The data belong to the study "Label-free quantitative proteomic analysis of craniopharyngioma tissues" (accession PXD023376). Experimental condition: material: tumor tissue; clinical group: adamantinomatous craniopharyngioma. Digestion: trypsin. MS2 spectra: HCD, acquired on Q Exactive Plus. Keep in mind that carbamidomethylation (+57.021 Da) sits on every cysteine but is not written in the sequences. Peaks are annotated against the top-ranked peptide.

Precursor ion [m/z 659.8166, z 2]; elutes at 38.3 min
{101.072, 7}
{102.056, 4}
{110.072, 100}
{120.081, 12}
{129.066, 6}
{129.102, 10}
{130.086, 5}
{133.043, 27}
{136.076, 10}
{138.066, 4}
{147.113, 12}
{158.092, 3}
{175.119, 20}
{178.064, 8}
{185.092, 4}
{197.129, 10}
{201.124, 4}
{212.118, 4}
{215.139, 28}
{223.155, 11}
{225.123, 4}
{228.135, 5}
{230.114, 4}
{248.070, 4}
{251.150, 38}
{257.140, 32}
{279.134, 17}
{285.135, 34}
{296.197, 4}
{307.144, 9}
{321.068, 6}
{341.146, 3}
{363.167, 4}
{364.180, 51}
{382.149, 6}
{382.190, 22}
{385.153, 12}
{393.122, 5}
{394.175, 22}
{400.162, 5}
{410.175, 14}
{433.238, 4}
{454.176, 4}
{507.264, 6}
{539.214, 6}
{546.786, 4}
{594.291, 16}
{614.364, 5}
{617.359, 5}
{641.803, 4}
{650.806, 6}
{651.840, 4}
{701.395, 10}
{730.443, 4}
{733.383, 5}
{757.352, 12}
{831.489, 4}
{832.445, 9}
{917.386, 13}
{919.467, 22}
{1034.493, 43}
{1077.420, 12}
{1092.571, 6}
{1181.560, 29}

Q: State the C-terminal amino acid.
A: Residue: arginine (R).

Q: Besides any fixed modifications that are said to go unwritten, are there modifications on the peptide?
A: Yes (deamidation on N3).

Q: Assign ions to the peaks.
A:
* 175.119 = y1
* 614.364 = y6
* 701.395 = y7
* 919.467 = y9
* 1034.493 = y10
* 1181.560 = y11
* 285.135 = b2
* 400.162 = b3
* 158.092 = y1-17
* 382.149 = b3-18
* 257.140 = a2
* 650.806 = prec-18(2+)
* 197.129 = int. TL-18
* 215.139 = int. TL
* 110.072 = imm(H)
* 120.081 = imm(F)

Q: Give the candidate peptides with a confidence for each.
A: HFN[+0.9840]SMSGPATLR (confident, 99%)